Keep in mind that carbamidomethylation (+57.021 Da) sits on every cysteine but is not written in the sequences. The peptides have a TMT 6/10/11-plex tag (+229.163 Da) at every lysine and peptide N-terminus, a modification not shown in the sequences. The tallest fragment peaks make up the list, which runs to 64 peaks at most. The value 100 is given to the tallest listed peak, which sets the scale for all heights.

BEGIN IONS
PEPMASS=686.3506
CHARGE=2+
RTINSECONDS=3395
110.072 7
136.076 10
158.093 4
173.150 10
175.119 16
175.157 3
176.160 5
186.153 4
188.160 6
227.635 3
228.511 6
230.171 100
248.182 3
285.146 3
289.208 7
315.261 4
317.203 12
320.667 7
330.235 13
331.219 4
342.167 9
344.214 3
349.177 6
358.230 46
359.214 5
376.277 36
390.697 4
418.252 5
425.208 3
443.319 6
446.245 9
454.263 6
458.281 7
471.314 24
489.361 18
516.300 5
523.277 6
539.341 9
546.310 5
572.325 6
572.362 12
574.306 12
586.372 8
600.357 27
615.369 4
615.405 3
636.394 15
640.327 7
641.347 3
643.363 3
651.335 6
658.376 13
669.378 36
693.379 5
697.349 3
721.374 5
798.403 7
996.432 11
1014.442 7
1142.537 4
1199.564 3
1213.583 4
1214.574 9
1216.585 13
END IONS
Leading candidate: SEQFCDK 95%
Modified residues: only the fixed ones; Bonds covered: 5 of 6; From protein: GTPase-activating protein GYP2 (MDR1, P53258); Measured neutral mass: 1370.687 Da; Order not fixed by the main ion series: C5-D6
Assignments:
y1 376.277
y3 651.335
y4 798.403
b1 317.203
b2 446.245
b3 574.306
b4 721.374
b6 996.432
y4-H2O++ 390.697
a1 289.208
a2 418.252
a3 546.310
a4 693.379
cleaved tag 230.171

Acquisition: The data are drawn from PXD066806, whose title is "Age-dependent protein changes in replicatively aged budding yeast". Taxonomy: Saccharomyces cerevisiae. The study asks which nuclear proteins change in abundance in the earliest stages of replicative aging in budding yeast. Nuclei from young daughter cells (about 0-2 generations) and moderately aged mother cells (about 6-7 generations) from mini-chemostat aging devices were compared by TMT proteomics, with 5 biological replicates per group multiplexed together. The sample: strain: BY4743 (diploid); material: isolated nuclei. The proteins underwent trypsin digestion. The instrument was Q Exactive.